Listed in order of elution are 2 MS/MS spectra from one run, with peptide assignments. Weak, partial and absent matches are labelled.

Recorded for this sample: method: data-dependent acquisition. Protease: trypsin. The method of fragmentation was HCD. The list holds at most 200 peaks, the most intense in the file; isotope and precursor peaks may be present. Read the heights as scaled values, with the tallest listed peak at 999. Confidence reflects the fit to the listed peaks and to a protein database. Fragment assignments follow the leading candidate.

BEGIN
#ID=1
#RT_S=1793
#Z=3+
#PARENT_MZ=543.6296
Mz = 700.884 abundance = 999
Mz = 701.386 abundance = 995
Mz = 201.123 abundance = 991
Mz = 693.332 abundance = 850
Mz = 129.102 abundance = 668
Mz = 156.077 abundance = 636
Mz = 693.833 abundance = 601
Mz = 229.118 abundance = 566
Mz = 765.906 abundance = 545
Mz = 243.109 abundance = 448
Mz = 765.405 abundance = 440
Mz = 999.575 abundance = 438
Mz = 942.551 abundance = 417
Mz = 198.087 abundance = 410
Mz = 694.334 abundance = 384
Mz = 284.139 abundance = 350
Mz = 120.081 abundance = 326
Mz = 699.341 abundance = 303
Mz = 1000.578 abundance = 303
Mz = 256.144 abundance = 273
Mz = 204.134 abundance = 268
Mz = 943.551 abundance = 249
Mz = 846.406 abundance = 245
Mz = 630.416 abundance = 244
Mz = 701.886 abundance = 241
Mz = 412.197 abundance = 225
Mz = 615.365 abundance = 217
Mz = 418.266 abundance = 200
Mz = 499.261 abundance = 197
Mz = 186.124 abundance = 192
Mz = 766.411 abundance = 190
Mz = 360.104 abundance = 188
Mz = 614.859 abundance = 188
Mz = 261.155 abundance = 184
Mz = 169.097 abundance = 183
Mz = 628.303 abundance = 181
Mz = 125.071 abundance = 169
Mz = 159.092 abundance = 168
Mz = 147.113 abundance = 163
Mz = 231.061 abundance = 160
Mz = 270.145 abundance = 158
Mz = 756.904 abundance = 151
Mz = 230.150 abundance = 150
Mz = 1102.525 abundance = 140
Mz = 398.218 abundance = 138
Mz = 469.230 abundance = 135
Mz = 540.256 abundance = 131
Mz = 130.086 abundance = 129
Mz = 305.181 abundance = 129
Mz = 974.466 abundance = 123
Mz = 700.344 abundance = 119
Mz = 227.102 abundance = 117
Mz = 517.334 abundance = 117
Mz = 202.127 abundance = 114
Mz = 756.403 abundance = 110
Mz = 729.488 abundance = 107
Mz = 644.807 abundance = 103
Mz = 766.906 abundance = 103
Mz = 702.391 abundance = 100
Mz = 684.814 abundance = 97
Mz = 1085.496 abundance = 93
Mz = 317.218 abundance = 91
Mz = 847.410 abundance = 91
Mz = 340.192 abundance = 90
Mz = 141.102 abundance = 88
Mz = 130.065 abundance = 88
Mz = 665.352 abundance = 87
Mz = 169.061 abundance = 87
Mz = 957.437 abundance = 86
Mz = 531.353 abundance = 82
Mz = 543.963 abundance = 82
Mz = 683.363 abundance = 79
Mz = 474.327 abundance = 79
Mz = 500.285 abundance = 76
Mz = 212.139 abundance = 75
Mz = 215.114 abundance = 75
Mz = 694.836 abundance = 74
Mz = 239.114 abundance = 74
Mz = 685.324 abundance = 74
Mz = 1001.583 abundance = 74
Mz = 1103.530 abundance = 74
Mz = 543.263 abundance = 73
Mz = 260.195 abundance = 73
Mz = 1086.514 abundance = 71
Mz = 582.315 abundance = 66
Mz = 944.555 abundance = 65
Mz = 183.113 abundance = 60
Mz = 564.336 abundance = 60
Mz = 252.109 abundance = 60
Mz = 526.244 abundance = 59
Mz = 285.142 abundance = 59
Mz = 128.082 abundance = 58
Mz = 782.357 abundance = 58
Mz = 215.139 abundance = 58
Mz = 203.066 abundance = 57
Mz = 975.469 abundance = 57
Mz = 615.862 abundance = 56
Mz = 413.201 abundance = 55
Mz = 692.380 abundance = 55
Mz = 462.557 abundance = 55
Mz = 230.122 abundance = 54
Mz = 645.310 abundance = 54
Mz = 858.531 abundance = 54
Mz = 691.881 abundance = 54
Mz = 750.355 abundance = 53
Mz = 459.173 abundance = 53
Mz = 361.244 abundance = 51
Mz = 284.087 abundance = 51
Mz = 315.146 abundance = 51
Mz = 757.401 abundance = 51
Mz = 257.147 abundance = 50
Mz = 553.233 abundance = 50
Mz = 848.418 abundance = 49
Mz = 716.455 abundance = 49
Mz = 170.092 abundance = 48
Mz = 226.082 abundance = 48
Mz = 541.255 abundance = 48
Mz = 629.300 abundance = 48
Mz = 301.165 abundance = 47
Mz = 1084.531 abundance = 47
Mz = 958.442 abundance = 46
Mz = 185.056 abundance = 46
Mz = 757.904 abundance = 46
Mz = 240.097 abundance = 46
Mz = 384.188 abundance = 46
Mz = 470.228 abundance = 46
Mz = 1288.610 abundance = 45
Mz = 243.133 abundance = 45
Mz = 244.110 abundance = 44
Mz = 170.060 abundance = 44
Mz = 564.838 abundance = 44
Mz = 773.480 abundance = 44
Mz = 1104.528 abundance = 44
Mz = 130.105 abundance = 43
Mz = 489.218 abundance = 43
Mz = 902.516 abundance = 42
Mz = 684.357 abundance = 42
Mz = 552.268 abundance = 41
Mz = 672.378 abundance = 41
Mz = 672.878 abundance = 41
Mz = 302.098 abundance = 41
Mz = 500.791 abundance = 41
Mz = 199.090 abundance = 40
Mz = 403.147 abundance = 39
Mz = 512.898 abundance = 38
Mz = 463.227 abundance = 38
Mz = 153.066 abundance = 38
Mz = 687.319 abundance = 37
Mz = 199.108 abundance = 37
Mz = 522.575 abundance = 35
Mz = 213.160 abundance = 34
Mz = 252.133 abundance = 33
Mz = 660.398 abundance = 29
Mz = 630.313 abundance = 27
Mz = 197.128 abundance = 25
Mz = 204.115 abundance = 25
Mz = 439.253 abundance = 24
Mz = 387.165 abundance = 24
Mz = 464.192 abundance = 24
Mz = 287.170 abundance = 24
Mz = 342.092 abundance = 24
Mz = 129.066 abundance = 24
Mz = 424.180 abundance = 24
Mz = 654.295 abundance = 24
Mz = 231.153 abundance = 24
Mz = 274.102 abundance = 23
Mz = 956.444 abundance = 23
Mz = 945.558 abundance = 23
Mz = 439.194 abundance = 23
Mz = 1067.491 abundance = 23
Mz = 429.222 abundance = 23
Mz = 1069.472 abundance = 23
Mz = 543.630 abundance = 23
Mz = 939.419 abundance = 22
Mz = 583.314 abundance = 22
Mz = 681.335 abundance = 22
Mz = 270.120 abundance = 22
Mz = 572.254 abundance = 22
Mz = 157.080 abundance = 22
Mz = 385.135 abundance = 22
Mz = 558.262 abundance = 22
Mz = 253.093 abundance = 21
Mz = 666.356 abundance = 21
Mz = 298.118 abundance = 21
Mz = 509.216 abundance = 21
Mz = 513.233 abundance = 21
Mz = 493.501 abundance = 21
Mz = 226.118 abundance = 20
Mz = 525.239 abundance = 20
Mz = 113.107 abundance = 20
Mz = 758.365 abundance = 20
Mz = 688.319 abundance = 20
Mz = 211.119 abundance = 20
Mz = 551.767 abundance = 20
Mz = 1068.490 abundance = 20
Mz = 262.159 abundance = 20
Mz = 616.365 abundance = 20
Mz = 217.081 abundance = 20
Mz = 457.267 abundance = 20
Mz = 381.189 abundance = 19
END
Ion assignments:
147.113,y1
260.195,y2
361.244,y3
474.327,y4
716.455,y6
902.516,y7
999.575,y8
500.285,y8²⁺
564.336,y9²⁺
614.859,y10²⁺
672.378,y11²⁺
700.884,y12²⁺
765.405,y13²⁺
229.118,b2
630.313,b6
129.102,y1-H2O
130.086,y1-NH3
691.881,y12-H2O²⁺
756.403,y13-H2O²⁺
201.123,a2
543.630,parent³⁺
274.102,internal-GDT
284.087,internal-EGD-H2O
302.098,internal-EGD
403.147,internal-EGDT
457.267,internal-LELT
130.105,y1-H2O isotope
202.127,a2 isotope
230.122,b2 isotope
500.791,y8²⁺ isotope
564.838,y9²⁺ isotope
615.365,y10²⁺ isotope
615.862,y10²⁺ 2nd isotope
616.365,y10²⁺ 3rd isotope
672.878,y11²⁺ isotope
692.380,y12-H2O²⁺ isotope
701.386,y12²⁺ isotope
701.886,y12²⁺ 2nd isotope
702.391,y12²⁺ 3rd isotope
756.904,y13-H2O²⁺ isotope
757.401,y13-H2O²⁺ 2nd isotope
757.904,y13-H2O²⁺ 3rd isotope
765.906,y13²⁺ isotope
766.411,y13²⁺ 2nd isotope
766.906,y13²⁺ 3rd isotope
1000.578,y8 isotope
1001.583,y8 2nd isotope
Putative peptide: VEGDTKPE(cam)LELTLK, 50%; alternatively VEGDTKPELE(cam)LTLK, 15%
The fragments leave the site open.
Neutral mass: 1627.867 Da

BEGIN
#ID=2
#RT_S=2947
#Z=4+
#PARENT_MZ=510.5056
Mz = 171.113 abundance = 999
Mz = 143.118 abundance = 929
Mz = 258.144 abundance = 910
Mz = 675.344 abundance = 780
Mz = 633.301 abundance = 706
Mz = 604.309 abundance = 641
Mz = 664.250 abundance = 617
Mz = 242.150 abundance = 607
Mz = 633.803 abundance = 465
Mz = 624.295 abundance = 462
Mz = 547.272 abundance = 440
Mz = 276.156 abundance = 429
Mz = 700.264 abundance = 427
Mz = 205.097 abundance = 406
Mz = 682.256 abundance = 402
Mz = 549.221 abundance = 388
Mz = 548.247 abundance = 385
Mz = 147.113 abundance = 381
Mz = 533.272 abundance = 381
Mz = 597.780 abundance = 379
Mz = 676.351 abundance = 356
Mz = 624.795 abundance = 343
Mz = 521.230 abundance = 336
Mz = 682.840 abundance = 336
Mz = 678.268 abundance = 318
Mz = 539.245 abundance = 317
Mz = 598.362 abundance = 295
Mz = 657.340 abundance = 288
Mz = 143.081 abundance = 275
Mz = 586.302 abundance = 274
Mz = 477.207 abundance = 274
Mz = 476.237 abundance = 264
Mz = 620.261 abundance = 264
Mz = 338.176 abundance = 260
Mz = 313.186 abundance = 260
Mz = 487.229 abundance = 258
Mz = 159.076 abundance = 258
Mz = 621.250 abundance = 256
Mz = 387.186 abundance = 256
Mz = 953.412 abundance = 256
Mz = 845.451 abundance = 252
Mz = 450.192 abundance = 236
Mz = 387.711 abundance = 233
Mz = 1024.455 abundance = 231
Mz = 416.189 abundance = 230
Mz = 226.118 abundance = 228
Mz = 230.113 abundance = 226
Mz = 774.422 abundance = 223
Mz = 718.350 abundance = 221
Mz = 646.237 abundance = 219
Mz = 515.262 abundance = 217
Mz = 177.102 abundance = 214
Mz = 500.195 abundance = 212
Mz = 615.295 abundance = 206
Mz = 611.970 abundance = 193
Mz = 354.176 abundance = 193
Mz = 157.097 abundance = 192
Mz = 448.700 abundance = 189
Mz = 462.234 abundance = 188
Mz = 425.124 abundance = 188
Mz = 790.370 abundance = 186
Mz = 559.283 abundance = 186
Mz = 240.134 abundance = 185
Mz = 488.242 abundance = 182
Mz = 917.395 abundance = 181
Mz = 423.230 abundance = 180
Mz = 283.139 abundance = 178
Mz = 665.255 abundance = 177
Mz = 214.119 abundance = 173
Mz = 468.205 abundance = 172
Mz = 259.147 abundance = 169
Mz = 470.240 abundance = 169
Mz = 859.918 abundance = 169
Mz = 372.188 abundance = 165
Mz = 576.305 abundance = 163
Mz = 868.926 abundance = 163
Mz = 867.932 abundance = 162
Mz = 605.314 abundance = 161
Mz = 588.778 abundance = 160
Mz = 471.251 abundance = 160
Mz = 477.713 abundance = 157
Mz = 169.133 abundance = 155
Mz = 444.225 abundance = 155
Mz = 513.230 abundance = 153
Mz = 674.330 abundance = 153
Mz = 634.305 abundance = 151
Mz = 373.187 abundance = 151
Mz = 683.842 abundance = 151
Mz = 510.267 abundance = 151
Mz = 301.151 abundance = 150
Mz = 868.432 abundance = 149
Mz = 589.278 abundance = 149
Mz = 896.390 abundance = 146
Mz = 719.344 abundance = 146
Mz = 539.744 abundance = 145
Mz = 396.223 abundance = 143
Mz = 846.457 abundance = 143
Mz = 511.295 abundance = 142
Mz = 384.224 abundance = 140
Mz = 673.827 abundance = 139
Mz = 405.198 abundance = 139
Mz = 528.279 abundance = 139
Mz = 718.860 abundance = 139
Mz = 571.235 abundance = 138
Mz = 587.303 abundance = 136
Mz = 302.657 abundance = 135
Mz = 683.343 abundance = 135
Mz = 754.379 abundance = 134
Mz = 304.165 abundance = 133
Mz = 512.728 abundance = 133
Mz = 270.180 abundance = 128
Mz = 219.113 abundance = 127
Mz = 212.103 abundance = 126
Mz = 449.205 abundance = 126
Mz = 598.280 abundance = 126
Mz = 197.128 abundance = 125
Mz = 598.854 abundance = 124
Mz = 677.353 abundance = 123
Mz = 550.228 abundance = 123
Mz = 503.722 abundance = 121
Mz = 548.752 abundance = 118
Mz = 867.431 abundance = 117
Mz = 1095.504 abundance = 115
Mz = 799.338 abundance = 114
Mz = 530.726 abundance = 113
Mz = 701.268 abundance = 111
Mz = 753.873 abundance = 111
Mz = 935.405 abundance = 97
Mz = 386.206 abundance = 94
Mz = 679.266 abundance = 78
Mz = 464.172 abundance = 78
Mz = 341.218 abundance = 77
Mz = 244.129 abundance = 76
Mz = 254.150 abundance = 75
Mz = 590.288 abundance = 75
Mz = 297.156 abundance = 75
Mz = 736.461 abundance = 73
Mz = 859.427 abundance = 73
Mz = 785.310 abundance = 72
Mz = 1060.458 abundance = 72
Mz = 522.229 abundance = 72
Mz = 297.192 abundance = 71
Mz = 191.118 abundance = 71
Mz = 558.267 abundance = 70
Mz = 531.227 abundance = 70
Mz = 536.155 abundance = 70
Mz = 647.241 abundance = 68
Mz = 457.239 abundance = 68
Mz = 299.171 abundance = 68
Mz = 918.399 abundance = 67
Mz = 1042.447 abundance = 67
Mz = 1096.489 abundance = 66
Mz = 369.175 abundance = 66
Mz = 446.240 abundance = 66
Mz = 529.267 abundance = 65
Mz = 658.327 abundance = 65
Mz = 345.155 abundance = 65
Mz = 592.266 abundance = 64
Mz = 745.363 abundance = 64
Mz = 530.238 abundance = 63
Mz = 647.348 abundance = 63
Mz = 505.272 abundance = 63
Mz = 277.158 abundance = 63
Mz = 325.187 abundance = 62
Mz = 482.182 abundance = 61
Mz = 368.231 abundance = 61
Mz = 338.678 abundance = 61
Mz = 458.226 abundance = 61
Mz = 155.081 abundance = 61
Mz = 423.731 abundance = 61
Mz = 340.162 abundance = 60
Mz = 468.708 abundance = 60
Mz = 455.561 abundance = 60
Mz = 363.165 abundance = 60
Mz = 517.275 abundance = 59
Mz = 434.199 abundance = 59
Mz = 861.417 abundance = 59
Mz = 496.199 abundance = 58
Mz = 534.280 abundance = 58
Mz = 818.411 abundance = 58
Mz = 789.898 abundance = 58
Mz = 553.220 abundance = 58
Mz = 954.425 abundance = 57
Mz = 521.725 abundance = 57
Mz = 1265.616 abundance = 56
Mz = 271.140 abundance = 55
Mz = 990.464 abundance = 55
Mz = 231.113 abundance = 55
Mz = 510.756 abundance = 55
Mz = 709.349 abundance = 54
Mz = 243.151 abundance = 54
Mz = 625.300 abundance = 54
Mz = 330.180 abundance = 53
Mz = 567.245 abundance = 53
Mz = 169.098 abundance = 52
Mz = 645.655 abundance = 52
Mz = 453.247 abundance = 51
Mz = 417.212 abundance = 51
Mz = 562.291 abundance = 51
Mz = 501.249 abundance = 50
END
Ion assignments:
147.113,y1
276.156,y2
405.198,y3
476.237,y4
547.272,y5
700.264,y6
799.338,y7
896.390,y8
448.700,y8²⁺
953.412,y9
477.207,y9²⁺
1024.455,y10
512.728,y10²⁺
1095.504,y11
548.247,y11²⁺
597.780,y12²⁺
633.301,y13²⁺
682.840,y14²⁺
718.350,y15²⁺
753.873,y16²⁺
205.097,b2
304.165,b3
462.234,b5
533.272,b6
604.309,b7
675.344,b8
774.422,b9
845.451,b10
258.144,y2-H2O
387.186,y3-H2O
458.226,y4-H2O
529.267,y5-H2O
530.238,y5-NH3
682.256,y6-H2O
935.405,y9-H2O
468.205,y9-H2O²⁺
503.722,y10-H2O²⁺
539.245,y11-H2O²⁺
588.778,y12-H2O²⁺
624.295,y13-H2O²⁺
673.827,y14-H2O²⁺
674.330,y14-NH3²⁺
709.349,y15-H2O²⁺
745.363,y16-NH3²⁺
859.427,y19-H2O²⁺
859.918,y19-NH3²⁺
444.225,b5-H2O
515.262,b6-H2O
586.302,b7-H2O
657.340,b8-H2O
177.102,a2
647.348,a8
143.081,internal-AA
143.118,internal-AV-CO
155.081,internal-GP
157.097,internal-GV
159.076,internal-SA
169.133,internal-PV-CO
171.113,internal-AV
197.128,internal-PV
212.103,internal-SAA-H2O
214.119,internal-AAA
226.118,internal-AGP
230.113,internal-SAA
242.150,internal-AAV
244.129,internal-GVS
254.150,internal-GPV
270.180,internal-VAV
297.156,internal-AAGP
299.171,internal-VAAG
301.151,internal-SAAA
313.186,internal-AAAV
325.187,internal-AGPV
341.218,internal-AVAV
425.124,internal-E(al)AAE
243.151,internal-AAV isotope
259.147,y2-H2O isotope
277.158,y2 isotope
449.205,y8²⁺ isotope
468.708,y9-H2O²⁺ isotope
477.713,y9²⁺ isotope
513.230,y10²⁺ isotope
534.280,b6 isotope
539.744,y11-H2O²⁺ isotope
548.752,y11²⁺ isotope
587.303,b7-H2O isotope
589.278,y12-H2O²⁺ isotope
598.280,y12²⁺ isotope
605.314,b7 isotope
624.795,y13-H2O²⁺ isotope
625.300,y13-H2O²⁺ 2nd isotope
633.803,y13²⁺ isotope
634.305,y13²⁺ 2nd isotope
676.351,b8 isotope
677.353,b8 2nd isotope
683.343,y14²⁺ isotope
683.842,y14²⁺ 2nd isotope
701.268,y6 isotope
754.379,y16²⁺ isotope
846.457,b10 isotope
Putative peptide: FGVSAAAAVAVAAGPVEAAEEK with an aluminium ion in place of three protons (+23.958 Da) (unlocalised), 90%
Neutral mass: 2037.993 Da